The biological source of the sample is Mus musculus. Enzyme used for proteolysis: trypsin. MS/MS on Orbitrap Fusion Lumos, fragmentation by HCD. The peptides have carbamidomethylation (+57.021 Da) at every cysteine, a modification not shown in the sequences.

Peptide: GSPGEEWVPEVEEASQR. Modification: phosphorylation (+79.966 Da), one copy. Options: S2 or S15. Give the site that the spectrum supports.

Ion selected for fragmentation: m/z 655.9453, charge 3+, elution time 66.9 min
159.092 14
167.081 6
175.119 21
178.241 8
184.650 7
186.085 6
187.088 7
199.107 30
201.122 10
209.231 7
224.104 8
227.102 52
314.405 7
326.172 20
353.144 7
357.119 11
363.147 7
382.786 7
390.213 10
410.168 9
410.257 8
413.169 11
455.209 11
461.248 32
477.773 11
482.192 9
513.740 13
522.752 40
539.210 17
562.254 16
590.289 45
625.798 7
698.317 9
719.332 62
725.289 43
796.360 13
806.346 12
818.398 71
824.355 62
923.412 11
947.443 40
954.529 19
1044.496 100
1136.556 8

The evidence from y6 at 719.332, y7 at 818.398 and y9 at 1044.496 fits S2 and not S15. Modification site S2, peptide GS(ph)PGEEWVPEVEEASQR.

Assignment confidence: 0.99
Explained peaks: 175.119 y1 | 390.213 y3 | 461.248 y4 | 590.289 y5 | 719.332 y6 | 818.398 y7 | 947.443 y8 | 1044.496 y9 | 522.752 y9²⁺ | 224.104 b3-H3PO4 | 410.168 b5-H3PO4 | 539.210 b6-H3PO4 | 725.289 b7-H3PO4 | 824.355 b8-H3PO4 | 199.107 int PE-CO | 227.102 int PE | 326.172 int VPE | 413.169 int PGEE | 698.317 int PGEEWV | 159.092 imm. W